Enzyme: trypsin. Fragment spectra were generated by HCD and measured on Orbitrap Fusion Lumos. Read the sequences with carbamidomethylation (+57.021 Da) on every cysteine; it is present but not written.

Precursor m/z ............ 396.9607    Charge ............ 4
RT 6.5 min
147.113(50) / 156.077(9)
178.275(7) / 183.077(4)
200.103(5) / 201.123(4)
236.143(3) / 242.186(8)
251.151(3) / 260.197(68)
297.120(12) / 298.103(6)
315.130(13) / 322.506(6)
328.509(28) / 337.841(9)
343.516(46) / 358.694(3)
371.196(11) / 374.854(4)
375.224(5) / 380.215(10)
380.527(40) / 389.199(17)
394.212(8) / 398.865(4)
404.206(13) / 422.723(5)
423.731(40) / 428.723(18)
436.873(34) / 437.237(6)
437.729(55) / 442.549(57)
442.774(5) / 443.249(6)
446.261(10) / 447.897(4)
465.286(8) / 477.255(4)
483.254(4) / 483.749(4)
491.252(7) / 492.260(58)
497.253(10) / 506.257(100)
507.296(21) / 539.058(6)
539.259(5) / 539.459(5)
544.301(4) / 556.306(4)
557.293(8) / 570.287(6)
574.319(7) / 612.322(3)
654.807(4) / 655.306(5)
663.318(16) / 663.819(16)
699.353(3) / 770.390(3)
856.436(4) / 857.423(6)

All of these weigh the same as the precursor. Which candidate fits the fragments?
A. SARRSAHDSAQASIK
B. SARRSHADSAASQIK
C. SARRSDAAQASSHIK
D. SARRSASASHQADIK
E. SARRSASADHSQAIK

D: SARRSASASHQADIK. Matched b and y ion counts: 5 for A, 5 for B, 5 for C, 16 for D and 7 for E.

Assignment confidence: 0.99
Interpreted peaks: 147.113 -> y1; 260.197 -> y2; 375.224 -> y3; 446.261 -> y4; 574.319 -> y5; 236.143 -> b4(2+); 358.694 -> b7(2+); 394.212 -> b8(2+); 437.729 -> b9(2+); 506.257 -> b10(2+); 337.841 -> b10(3+); 570.287 -> b11(2+); 380.527 -> b11(3+); 404.206 -> b12(3+); 663.318 -> b13(2+); 442.549 -> b13(3+); 242.186 -> y2-H2O; 556.306 -> y5-H2O; 557.293 -> y5-NH3; 612.322 -> b6-NH3; 699.353 -> b7-NH3; 770.390 -> b8-NH3; 856.436 -> b9-H2O; 857.423 -> b9-NH3; 428.723 -> b9-H2O(2+); 497.253 -> b10-H2O(2+); 654.807 -> b13-NH3(2+); 200.103 -> int(QA); 315.130 -> int(QAD); 655.306 -> b13-NH3(2+) 13C; 663.819 -> b13(2+) 13C